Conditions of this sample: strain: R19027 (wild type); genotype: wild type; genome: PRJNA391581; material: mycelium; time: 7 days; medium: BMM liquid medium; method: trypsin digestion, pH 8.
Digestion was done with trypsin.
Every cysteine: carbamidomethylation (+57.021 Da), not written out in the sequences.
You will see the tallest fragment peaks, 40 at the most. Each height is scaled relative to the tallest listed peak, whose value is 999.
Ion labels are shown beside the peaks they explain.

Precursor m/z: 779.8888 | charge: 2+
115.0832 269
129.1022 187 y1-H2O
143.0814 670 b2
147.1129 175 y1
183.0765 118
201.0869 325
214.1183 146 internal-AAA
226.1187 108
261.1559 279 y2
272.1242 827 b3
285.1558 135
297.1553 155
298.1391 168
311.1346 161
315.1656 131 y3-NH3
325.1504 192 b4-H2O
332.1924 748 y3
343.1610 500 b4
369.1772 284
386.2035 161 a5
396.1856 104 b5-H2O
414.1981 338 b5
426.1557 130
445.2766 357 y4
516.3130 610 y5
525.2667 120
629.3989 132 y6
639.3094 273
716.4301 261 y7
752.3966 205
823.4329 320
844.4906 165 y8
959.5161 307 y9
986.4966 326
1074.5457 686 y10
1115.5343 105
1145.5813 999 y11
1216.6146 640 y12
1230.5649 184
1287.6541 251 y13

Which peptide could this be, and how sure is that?
AAEAAADDQSIAIANK
Match confidence: very strong, 99%
Looks chimeric with: EAQDEYAINSYQK, 2+, precursor 779.85. Ions: b2 201.0869, y4 525.2667, y5 639.3094, y6 752.3966, y7 823.4329, y8 986.4966, y9 1115.5343, y10 1230.5649